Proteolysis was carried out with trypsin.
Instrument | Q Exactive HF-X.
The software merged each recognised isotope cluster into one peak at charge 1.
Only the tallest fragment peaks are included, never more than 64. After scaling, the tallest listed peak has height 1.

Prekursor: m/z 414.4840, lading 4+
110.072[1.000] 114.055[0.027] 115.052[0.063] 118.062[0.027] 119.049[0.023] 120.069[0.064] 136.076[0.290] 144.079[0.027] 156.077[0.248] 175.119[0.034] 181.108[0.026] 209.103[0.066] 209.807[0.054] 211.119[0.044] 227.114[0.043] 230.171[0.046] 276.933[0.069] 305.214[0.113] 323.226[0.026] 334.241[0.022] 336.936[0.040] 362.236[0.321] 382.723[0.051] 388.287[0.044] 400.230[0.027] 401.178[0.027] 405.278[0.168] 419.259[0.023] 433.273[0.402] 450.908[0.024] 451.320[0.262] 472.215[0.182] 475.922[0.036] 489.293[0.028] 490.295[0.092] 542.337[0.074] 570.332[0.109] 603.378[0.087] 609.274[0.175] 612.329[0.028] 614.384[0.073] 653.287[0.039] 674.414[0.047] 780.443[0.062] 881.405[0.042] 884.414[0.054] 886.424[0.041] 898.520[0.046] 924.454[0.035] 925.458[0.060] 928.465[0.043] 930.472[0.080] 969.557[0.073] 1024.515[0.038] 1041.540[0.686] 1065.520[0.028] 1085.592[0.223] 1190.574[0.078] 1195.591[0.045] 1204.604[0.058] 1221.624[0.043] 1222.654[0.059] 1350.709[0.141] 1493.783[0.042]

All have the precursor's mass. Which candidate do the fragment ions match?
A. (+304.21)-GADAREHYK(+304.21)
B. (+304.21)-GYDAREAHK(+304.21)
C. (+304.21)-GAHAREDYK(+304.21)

The peptide is (+304.21)-GAHAREDYK(+304.21) (C). Matched fragment ions of the b and y series: 7 for A, 3 for B and 9 for C.

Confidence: 0.98
Assignments: imm. H = 110.072 | imm. Y = 136.076 | int. AH-CO = 181.108 | int. AH = 209.103 | cleaved tag = 305.214 | a1 = 334.241 | b1 = 362.236 | int. RED = 401.178 | a2 = 405.278 | b2 = 433.273 | y1 = 451.320 | int. ARED = 472.215 | a3 = 542.337 | b3 = 570.332 | y2 = 614.384 | b5-NH3 = 780.443 | b7-NH3 = 1024.515 | b7 = 1041.540 | y6 = 1085.592 | b8 = 1204.604 | y7 = 1222.654